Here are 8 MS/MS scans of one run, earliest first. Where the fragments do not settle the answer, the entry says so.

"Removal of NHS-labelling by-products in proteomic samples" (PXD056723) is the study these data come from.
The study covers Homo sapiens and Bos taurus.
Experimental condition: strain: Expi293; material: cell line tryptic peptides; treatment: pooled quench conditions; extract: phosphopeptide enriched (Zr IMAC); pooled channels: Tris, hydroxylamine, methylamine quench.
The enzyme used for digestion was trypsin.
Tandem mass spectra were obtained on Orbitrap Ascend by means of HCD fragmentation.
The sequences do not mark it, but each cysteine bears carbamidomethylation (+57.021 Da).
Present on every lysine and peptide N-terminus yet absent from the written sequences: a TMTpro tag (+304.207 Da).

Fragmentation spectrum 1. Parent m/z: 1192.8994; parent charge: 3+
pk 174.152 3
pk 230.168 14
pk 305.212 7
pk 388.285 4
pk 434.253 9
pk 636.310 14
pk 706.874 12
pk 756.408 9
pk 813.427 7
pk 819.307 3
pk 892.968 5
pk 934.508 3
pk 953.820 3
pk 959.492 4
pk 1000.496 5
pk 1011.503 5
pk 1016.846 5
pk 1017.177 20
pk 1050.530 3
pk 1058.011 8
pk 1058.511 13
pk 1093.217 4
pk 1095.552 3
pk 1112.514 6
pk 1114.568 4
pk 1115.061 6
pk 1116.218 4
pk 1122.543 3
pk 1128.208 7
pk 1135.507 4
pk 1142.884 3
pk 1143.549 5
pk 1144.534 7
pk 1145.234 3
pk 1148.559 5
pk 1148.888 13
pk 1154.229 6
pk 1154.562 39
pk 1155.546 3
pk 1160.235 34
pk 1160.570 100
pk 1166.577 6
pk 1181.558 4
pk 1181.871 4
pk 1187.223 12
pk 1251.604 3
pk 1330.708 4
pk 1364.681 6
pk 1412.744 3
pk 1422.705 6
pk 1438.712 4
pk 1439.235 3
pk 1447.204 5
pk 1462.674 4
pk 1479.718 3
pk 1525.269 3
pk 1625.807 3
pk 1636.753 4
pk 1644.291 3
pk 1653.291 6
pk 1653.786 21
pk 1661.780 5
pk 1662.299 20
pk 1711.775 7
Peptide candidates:
1. ESDTKNEVNGTSEDIKSEGDTQS[+79.9663]N (about even, 55%)
2. ESDTKNEVNGTSEDIKS[+79.9663]EGDTQSN (less likely, 15%)
3. ESDTKNEVNGTSEDIKSEGDT[+79.9663]QSN (less likely, 15%)
Labelled peaks, assuming the first: 305.212 -> intact tag; 434.253 -> b1; 636.310 -> b3; 706.874 -> b7^2; 756.408 -> b8^2; 813.427 -> b9^2; 819.307 -> y8-98; 1000.496 -> b13^2; 1058.011 -> b14^2; 1058.511 -> b14^2 iso1; 1160.235 -> prec-98^3; 1160.570 -> prec-98^3 iso1; 1187.223 -> prec-17^3; 1251.604 -> y9-98; 1330.708 -> b16^2; 1364.681 -> y10-98; 1412.744 -> b7; 1462.674 -> y10; 1479.718 -> y11-98

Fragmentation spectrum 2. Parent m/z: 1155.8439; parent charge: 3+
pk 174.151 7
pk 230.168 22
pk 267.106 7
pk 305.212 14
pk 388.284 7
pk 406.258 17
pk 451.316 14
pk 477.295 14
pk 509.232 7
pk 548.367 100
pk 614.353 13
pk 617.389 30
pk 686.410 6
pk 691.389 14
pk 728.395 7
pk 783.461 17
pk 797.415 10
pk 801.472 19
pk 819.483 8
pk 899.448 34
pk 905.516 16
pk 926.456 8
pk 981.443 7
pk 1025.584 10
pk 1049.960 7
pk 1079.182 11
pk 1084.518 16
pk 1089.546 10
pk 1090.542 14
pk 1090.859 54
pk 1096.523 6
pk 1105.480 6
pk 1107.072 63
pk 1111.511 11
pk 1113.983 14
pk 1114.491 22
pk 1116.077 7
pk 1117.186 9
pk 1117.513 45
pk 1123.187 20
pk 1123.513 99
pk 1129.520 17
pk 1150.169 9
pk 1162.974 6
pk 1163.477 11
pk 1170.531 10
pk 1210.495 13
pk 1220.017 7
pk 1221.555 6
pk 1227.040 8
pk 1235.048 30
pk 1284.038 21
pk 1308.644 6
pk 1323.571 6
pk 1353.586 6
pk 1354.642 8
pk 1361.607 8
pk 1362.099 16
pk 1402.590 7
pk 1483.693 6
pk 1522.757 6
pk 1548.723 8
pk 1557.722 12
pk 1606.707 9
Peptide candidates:
1. TAHNS[+79.9663]EADLEESFNEHELEPSS[+79.9663]PK (almost certain, 98%)
Modified residues: phosphorylation on S5 and phosphorylation on S22; Monoisotopic mass: 3464.5308 Da; Precursor mass error: -6.0 ppm
Labelled peaks: 305.212 -> intact tag; 406.258 -> b1; 451.316 -> y1; 477.295 -> b2; 509.232 -> int. EHEL; 548.367 -> y2; 614.353 -> b3; 617.389 -> y3-98; 728.395 -> b4; 797.415 -> b5-98; 801.472 -> y5-98; 899.448 -> y5; 926.456 -> b6-98; 1113.983 -> b17-98^2; 1114.491 -> b17-98^2 iso1; 1123.187 -> prec-98^3; 1150.169 -> prec-17^3; 1162.974 -> b17^2; 1163.477 -> b17^2 iso1; 1170.531 -> b18-98^2; 1210.495 -> b8; 1221.555 -> y18^2; 1235.048 -> b19-98^2; 1284.038 -> b19^2; 1323.571 -> b9; 1354.642 -> b10-98; 1483.693 -> b11-98

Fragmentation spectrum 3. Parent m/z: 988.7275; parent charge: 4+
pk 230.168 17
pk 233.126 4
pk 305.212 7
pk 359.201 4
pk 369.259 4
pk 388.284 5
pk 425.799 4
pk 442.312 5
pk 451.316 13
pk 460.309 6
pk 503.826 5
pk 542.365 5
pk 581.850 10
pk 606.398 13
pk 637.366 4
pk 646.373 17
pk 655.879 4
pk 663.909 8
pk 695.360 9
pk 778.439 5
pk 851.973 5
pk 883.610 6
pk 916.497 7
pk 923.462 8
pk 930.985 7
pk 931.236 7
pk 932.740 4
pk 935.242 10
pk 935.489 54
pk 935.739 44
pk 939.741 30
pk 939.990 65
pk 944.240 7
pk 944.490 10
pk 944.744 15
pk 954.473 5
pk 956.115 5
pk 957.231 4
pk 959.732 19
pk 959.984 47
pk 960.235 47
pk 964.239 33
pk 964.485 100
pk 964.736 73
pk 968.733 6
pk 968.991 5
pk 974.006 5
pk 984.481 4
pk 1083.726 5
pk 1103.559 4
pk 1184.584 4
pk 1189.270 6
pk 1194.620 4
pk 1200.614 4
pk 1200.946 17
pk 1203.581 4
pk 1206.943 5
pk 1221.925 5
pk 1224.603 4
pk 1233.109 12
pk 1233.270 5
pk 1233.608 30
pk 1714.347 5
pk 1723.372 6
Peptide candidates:
1. KLS[+79.9663]SSS[+79.9663]EPYEEDEFNDDQSIKK (about even, 45%)
2. KLS[+79.9663]SS[+79.9663]SEPYEEDEFNDDQSIKK (less likely, 35%)
3. KLSS[+79.9663]SS[+79.9663]EPYEEDEFNDDQSIKK (less likely, 5%)
4. KLSS[+79.9663]S[+79.9663]SEPYEEDEFNDDQSIKK (less likely, 5%)
Labelled peaks, assuming the first: 305.212 -> intact tag; 369.259 -> b1^2; 425.799 -> b2^2; 442.312 -> y2^2; 451.316 -> y1; 460.309 -> b3-98^2; 503.826 -> b4-98^2; 542.365 -> y4^2; 606.398 -> y5^2; 663.909 -> y6^2; 695.360 -> b7-98^2; 778.439 -> y8^2; 851.973 -> y9^2; 883.610 -> y2; 916.497 -> y10^2; 964.239 -> prec-98^4; 964.485 -> prec-98^4 iso1; 964.736 -> prec-98^4 iso2; 974.006 -> y11^2; 984.481 -> prec-17^4; 1083.726 -> y4; 1184.584 -> y14^2; 1224.603 -> y15-17^2; 1233.109 -> y15^2; 1233.608 -> y15^2 iso1

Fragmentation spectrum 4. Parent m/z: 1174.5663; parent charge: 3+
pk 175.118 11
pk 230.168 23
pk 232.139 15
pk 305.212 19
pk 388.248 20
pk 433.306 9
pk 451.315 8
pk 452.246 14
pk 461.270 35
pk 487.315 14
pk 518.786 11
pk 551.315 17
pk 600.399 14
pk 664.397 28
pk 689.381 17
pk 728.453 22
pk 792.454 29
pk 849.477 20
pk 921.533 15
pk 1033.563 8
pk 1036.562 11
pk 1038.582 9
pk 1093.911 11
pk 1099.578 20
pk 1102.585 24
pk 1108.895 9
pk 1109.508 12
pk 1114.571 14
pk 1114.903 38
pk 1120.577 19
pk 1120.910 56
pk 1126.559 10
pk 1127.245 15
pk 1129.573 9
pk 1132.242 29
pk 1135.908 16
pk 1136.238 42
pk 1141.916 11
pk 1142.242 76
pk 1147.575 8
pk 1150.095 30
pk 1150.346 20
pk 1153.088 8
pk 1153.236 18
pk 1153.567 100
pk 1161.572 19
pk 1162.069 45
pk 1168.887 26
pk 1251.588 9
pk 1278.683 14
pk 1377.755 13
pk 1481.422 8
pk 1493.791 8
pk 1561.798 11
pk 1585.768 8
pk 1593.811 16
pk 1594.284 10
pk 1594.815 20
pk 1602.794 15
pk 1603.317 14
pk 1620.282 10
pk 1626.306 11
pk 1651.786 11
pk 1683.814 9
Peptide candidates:
1. M[+15.9949]VIQGPSS[+79.9663]PQGEAM[+15.9949]VTDVLEDQKEGR (highly likely, 95%)
Modified residues: oxidation on M1, phosphorylation on S8 and oxidation on M14; Monoisotopic mass: 3520.7076 Da; Precursor mass error: -8.7 ppm; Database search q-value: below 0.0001
Labelled peaks: 175.118 -> y1; 232.139 -> y2; 305.212 -> intact tag; 452.246 -> b1; 461.270 -> y5^2; 487.315 -> b2-64; 518.786 -> y6^2; 551.315 -> b2; 600.399 -> b3-64; 664.397 -> b3; 689.381 -> y9^2; 728.453 -> b4-64; 792.454 -> b4; 849.477 -> b5; 921.533 -> y5; 1033.563 -> b7; 1036.562 -> y6; 1102.585 -> b8-98; 1129.573 -> y18-64^2; 1141.916 -> prec-98^3; 1153.236 -> prec-64^3; 1161.572 -> y18^2; 1162.069 -> y18^2 iso1; 1168.887 -> prec-17^3; 1278.683 -> y8; 1377.755 -> y9

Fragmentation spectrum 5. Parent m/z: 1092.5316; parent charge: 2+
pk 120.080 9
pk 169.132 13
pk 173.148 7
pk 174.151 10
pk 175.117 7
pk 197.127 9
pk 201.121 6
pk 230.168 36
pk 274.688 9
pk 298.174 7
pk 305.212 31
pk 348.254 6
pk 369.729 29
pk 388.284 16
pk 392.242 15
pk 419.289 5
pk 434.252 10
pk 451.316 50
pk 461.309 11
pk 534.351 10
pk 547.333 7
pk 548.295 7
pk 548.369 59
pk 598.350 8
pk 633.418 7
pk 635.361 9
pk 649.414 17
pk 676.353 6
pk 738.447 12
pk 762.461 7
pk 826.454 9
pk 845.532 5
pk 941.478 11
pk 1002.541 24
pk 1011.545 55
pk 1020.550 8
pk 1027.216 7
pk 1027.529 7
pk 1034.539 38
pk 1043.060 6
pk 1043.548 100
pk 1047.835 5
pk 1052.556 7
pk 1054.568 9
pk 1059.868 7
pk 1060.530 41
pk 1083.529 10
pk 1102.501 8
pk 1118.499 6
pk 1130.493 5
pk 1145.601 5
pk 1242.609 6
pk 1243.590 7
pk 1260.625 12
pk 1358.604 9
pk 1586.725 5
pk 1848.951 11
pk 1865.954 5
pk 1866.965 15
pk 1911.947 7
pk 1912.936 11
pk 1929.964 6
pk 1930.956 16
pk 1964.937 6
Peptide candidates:
1. SSS[+79.9663]QENLLDEVM[+15.9949]K (about even, 60%)
2. SS[+79.9663]SQENLLDEVM[+15.9949]K (less likely, 35%)
Labelled peaks, assuming the first: 305.212 -> intact tag; 392.242 -> b1; 451.316 -> y1; 534.351 -> y2-64; 548.295 -> b3-98; 598.350 -> y2; 633.418 -> y3-64; 676.353 -> b4-98; 762.461 -> y4-64; 826.454 -> y4; 941.478 -> y5; 1043.548 -> prec-98^2; 1054.568 -> y6; 1060.530 -> prec-64^2; 1083.529 -> prec-18^2; 1102.501 -> a7; 1130.493 -> b7; 1145.601 -> b8-98; 1243.590 -> b8; 1260.625 -> b9-98; 1358.604 -> b9; 1586.725 -> b11

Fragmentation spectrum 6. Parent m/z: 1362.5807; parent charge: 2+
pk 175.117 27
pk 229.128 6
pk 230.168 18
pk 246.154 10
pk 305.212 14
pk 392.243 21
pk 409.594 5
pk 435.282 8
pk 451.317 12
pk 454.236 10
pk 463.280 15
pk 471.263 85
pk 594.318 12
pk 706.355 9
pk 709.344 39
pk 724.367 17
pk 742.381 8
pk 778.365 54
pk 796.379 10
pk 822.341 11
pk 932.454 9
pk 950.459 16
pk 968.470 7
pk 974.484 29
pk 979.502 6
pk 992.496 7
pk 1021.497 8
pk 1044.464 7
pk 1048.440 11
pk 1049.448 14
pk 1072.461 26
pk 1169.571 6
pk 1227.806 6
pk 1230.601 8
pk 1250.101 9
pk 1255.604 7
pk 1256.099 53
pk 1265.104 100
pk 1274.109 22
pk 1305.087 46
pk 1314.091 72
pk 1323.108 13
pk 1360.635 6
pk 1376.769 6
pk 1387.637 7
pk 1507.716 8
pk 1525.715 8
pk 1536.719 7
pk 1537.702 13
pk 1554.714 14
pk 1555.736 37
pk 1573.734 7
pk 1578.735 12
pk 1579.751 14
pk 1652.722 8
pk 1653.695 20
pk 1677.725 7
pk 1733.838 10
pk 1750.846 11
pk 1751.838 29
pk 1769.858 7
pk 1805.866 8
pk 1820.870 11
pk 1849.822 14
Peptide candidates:
1. SAMDS[+79.9663]PVPASMFAPEPSS[+79.9663]PGAAR (highly likely, 90%)
2. SAMDS[+79.9663]PVPASMFAPEPS[+79.9663]SPGAAR (less likely, 10%)
Modified residues: phosphorylation on S5 and phosphorylation on S18; Monoisotopic mass: 2723.1698 Da; Precursor mass error: -8.4 ppm
Labelled peaks, assuming the first: 175.117 -> y1; 229.128 -> y2-17; 246.154 -> y2; 305.212 -> intact tag; 392.243 -> b1; 435.282 -> a2; 454.236 -> y5-17; 463.280 -> b2; 471.263 -> y5; 594.318 -> b3; 709.344 -> b4; 724.367 -> y8-98; 778.365 -> b5-98; 822.341 -> y8; 950.459 -> y10-98; 974.484 -> b7-98; 1021.497 -> y11-98; 1044.464 -> a7; 1048.440 -> y10; 1049.448 -> y10 iso1; 1072.461 -> b7; 1360.635 -> b11-98; 1507.716 -> b12-98; 1554.714 -> y16-98; 1578.735 -> b13-98; 1579.751 -> b13-98 iso1; 1750.846 -> y18-98

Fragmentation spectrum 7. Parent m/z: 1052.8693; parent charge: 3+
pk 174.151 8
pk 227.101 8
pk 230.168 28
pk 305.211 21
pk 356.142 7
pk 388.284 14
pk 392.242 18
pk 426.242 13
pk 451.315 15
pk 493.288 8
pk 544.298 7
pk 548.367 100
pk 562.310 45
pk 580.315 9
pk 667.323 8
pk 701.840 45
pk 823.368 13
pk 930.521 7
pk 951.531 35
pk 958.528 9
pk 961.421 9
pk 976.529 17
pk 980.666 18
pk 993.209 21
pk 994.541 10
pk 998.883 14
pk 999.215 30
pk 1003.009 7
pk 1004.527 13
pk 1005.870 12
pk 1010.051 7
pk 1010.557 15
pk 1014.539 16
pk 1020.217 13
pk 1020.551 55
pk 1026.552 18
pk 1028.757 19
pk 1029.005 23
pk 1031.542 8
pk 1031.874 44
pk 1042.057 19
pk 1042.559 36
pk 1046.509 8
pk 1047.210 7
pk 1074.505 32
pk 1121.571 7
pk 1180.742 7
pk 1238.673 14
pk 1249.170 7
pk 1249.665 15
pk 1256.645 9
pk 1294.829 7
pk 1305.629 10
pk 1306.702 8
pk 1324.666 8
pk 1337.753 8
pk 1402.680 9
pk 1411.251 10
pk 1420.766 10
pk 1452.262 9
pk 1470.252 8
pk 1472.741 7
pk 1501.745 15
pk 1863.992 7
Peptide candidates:
1. STS[+79.9663]PFGIPEEASEM[+15.9949]LEAKPK (highly likely, 90%)
Modified residues: phosphorylation on S3 and oxidation on M14; Monoisotopic mass: 3155.6283 Da; Precursor mass error: -13.4 ppm; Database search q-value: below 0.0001
Labelled peaks: 305.211 -> intact tag; 356.142 -> int. PEE; 392.242 -> b1; 451.315 -> y1; 493.288 -> b2; 548.367 -> y2; 562.310 -> b3-98; 961.421 -> b6; 976.529 -> b7-98; 980.666 -> y3; 1010.051 -> y13-64^2; 1010.557 -> y13-64^2 iso1; 1020.217 -> prec-98^3; 1031.542 -> prec-64^3; 1042.057 -> y13^2; 1042.559 -> y13^2 iso1; 1046.509 -> a7; 1074.505 -> b7; 1180.742 -> y5; 1249.170 -> y17^2; 1249.665 -> y17^2 iso1

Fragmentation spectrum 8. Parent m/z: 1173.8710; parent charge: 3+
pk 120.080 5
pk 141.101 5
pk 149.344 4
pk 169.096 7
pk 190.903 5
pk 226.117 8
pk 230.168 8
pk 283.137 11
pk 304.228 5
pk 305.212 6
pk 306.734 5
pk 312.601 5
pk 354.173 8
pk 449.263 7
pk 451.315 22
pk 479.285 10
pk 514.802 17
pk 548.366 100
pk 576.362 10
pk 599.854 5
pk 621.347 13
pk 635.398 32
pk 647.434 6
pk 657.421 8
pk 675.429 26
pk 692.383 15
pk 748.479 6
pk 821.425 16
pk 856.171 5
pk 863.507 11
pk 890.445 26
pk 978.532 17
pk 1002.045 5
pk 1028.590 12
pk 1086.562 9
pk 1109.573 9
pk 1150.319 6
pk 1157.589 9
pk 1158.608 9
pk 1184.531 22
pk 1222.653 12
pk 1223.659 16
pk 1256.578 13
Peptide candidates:
1. GSATAES[+79.9663]PVACSNSCSSFILMDDLSPK (almost certain, 99%)
Modified residues: phosphorylation on S7; Monoisotopic mass: 3518.6266 Da; Precursor mass error: -10.1 ppm; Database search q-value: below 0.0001
Labelled peaks: 120.080 -> immonium F; 305.212 -> intact tag; 449.263 -> b2; 451.315 -> y1; 548.366 -> y2; 621.347 -> b4; 635.398 -> y3; 692.383 -> b5; 748.479 -> y4; 821.425 -> b6; 863.507 -> y5; 890.445 -> b7-98; 978.532 -> y6; 1086.562 -> b9-98; 1109.573 -> y7; 1184.531 -> b9; 1222.653 -> y8; 1223.659 -> y8 iso1